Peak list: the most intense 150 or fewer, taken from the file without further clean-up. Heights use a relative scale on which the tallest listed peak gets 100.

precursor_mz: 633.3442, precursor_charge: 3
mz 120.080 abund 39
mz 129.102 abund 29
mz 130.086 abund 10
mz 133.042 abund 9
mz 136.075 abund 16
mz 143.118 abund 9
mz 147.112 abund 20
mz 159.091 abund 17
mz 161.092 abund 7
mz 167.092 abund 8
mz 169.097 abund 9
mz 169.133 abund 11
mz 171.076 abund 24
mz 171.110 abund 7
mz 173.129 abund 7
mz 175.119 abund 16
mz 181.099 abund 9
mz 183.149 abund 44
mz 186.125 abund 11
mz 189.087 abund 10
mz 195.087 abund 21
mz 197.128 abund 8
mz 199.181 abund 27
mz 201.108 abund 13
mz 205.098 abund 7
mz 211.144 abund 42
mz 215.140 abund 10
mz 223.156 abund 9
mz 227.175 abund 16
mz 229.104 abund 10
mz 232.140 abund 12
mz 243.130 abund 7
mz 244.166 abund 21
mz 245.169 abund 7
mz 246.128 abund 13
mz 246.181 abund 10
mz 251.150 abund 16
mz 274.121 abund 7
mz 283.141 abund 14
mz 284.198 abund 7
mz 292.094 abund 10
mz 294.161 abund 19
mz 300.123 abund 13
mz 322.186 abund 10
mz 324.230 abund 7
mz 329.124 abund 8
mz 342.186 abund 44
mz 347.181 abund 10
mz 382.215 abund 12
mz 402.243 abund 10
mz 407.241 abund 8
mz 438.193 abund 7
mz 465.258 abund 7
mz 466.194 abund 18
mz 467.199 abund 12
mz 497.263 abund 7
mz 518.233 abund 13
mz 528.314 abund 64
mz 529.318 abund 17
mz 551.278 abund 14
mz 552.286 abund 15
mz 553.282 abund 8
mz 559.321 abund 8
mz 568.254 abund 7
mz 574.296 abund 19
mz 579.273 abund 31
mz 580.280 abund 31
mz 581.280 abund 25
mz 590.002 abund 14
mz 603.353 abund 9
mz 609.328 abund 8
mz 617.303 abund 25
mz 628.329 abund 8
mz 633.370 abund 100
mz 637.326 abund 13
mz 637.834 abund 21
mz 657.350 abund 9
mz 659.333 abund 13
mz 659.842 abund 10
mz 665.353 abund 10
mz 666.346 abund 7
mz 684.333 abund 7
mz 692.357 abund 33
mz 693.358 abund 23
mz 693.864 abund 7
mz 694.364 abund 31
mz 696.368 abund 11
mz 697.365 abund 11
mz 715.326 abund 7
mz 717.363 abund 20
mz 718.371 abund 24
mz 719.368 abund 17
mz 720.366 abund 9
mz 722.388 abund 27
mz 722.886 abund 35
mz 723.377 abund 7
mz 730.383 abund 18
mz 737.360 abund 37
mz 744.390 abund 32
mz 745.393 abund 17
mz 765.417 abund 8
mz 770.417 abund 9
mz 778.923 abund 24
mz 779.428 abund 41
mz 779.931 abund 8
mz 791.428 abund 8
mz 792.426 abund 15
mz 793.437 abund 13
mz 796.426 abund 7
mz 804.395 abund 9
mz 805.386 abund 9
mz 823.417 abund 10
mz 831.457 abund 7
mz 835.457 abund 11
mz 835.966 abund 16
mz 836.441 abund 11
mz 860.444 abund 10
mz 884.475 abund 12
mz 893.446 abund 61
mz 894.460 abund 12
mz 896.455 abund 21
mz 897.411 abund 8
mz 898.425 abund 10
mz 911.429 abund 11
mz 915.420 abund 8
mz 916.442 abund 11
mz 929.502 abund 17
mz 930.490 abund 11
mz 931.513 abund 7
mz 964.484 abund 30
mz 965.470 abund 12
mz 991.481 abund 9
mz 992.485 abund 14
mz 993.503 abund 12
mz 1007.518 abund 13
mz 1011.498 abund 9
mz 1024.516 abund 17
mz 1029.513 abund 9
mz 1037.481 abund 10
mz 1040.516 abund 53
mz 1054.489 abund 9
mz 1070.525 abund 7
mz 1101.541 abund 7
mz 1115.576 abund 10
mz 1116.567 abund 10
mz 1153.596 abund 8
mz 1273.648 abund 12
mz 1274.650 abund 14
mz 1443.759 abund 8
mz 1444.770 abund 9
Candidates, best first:
* MPLIGLGTWK[+57.0215]SEPGQVK [90%]
Modifications: carbamidomethylation on K10; Formula: C86H140N22O24S; Theoretical neutral mass: 1897.0132 Da; Precursor mass error: -1.3 ppm; Share of listed intensity explained: 23%; Cleavages seen: 11 of 16; Stretches of unproven order: M1-P2, G5-L6, G7-T8, P13-Q15
Interpreted peaks:
| m/z | ion |
|---|---|
| 129.102 | y1-H2O |
| 130.086 | y1-NH3 |
| 147.112 | y1 |
| 159.091 | Imm-W |
| 201.108 | a2 |
| 229.104 | b2 |
| 246.181 | y2 |
| 342.186 | b3 |
| 465.258 | y8²⁺ |
| 528.314 | y5 |
| 529.318 | y5 isotope |
| 628.329 | y11-H2O²⁺ |
| 637.326 | y11²⁺ |
| 657.350 | y6 |
| 722.388 | y13²⁺ |
| 722.886 | y13²⁺ isotope |
| 744.390 | y7 |
| 745.393 | y7 isotope |
| 765.417 | b8-H2O |
| 770.417 | y14-NH3²⁺ |
| 778.923 | y14²⁺ |
| 779.428 | y14²⁺ isotope |
| 779.931 | y14²⁺ 2nd isotope |
| 835.457 | y15²⁺ |
| 929.502 | y8 |
| 1115.576 | y9 |
| 1273.648 | y11 |
| 1274.650 | y11 isotope |
| 1443.759 | y13 |
| 1444.770 | y13 isotope |

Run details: The specimen is from Mus musculus. Experimental condition: material: liver; extract: carbamyl-lysine peptide immunoenrichment. The digest was prepared with trypsin. Acquired on Orbitrap Fusion Lumos with HCD.